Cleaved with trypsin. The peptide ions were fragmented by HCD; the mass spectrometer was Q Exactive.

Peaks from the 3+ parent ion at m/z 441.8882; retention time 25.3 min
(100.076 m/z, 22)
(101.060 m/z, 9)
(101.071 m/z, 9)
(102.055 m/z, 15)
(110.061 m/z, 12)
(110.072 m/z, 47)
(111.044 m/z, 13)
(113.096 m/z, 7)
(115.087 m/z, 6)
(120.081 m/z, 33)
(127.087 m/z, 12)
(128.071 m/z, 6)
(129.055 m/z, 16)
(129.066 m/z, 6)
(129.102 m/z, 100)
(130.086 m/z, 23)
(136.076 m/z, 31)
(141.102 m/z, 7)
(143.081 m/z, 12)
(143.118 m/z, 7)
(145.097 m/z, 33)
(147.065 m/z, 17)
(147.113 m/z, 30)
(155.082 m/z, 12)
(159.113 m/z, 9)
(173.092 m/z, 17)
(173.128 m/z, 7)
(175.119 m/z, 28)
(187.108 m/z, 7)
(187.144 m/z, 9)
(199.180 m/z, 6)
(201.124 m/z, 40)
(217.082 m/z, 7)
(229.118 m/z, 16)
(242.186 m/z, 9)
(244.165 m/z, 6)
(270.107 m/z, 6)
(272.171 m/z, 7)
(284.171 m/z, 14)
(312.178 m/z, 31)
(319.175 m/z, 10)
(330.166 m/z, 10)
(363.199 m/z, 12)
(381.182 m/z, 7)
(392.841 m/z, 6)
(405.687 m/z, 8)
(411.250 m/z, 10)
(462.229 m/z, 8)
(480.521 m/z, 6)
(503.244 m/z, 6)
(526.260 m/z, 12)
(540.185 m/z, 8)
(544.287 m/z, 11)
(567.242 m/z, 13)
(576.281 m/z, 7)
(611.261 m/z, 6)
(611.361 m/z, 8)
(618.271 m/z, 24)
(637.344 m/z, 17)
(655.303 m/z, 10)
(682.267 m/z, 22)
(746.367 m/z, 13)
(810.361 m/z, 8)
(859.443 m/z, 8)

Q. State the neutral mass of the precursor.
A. From (m/z − 1.00728) × 3 we get 1322.643 Da.

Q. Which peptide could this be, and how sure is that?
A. ATDILKN(deam)GESM(ox)K (almost certain, 99%)

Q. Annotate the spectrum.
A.
  102.055 imm(E)
  129.102 y1-H2O
  130.086 y1-NH3
  145.097 a2
  147.113 y1
  155.082 b2-H2O
  173.092 b2
  270.107 b3-H2O
  330.166 internal-TDI
  381.182 y3
  405.687 y7 2+
  462.229 y8 2+
  503.244 y5-CH4SO
  544.287 y10-CH4SO 2+
  567.242 y5
  576.281 y10 2+
  618.271 y6-CH4SO
  682.267 y6
  746.367 y7-CH4SO
  810.361 y7

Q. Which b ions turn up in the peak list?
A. b2.

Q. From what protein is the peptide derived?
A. Eukaryotic translation initiation factor 3 subunit E (eIF3e, O77410), residues 95 to 106.

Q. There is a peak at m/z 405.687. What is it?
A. The peak at m/z 405.687 is assigned to y7 2+, which represents the last 7 residues (KNGESMK), charge 2+.

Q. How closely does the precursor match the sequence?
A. Calc. m/z 441.8869, error +3.0 ppm.